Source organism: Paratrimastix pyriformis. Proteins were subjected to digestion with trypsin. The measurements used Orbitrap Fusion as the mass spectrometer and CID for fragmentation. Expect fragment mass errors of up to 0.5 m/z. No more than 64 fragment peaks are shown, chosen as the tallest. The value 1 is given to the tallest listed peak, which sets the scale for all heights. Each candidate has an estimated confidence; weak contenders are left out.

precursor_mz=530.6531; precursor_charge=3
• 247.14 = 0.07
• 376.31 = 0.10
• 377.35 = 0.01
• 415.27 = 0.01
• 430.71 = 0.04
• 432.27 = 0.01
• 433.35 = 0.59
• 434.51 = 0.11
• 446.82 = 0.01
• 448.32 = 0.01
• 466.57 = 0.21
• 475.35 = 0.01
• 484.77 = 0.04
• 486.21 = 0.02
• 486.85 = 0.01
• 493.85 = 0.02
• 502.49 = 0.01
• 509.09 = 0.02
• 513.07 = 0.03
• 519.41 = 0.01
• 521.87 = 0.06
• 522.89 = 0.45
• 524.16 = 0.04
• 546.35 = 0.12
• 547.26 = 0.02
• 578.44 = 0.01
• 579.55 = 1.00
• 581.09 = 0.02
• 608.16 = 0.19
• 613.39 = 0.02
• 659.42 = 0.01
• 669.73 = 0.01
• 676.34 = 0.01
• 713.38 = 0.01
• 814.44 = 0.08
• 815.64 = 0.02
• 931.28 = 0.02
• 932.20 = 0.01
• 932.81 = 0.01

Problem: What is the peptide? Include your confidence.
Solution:
- (tmt)-NTC(cam)ALAAILGK(tmt): 0.99

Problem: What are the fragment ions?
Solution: 376.31 = y1, 377.35 = y1 isotope, 430.71 = b6(2+), 433.35 = y2, 434.51 = y2 isotope, 466.57 = b7(2+), 522.89 = b8(2+), 546.35 = y3, 547.26 = y3 isotope, 579.55 = b9(2+), 608.16 = b10(2+), 931.28 = b7, 932.20 = b7 isotope

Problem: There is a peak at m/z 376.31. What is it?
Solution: m/z 376.31 is due to y1, that is, the last residue (K), charge 1+.

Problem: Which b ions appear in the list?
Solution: b6, b7, b8, b9 and b10.